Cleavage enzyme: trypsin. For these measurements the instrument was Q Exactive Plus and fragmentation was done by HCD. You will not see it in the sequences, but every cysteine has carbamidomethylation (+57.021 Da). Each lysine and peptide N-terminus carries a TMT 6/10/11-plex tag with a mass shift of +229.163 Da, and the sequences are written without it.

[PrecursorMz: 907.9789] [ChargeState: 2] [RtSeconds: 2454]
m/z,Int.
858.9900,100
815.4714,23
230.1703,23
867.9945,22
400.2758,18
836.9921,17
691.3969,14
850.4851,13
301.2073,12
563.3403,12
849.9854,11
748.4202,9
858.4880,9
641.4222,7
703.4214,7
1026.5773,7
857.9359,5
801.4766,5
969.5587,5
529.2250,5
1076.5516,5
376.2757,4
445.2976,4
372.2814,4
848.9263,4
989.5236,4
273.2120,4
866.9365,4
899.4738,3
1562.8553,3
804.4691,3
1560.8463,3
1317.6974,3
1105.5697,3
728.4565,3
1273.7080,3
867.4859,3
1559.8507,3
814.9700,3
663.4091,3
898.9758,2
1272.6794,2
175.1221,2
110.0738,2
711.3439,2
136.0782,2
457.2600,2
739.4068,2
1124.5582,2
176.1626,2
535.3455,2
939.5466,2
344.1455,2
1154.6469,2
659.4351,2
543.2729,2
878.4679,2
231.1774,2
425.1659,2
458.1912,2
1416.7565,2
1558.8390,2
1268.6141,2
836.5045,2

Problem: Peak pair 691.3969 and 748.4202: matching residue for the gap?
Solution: The peaks are 57.0233 apart, matching glycine (G) with residue mass 57.0215.

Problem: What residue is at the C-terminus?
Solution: S = serine.

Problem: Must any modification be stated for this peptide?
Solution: Yes. Reportable: phosphorylation on S13.

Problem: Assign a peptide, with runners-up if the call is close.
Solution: AVYQGPGSSPVKS(ph)
Probability correct: 99%

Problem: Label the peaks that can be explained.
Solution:
543.2729	y2
1124.5582	y9
301.2073	b1
400.2758	b2
563.3403	b3
691.3969	b4
748.4202	b5
989.5236	b8
1076.5516	b9
1272.6794	b11
815.4714	b12(2+)
445.2976	y2-H3PO4
641.4222	y4-H3PO4
728.4565	y5-H3PO4
969.5587	y8-H3PO4
1026.5773	y9-H3PO4
1154.6469	y10-H3PO4
1317.6974	y11-H3PO4
1416.7565	y12-H3PO4
273.2120	a1
372.2814	a2
535.3455	a3
858.9900	parent-H3PO4(2+)
898.9758	parent-H2O(2+)
136.0782	imm Y
230.1703	cleaved tag
899.4738	parent-H2O(2+) isotope

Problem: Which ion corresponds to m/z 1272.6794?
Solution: Peak at m/z 1272.6794, assigned b11: the first 11 residues (AVYQGPGSSPV), charge 1+.

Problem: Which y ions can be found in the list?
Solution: y2 and y9.

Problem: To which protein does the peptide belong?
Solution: Catechol O-methyltransferase (Comt, O88587), residues 253 to 265.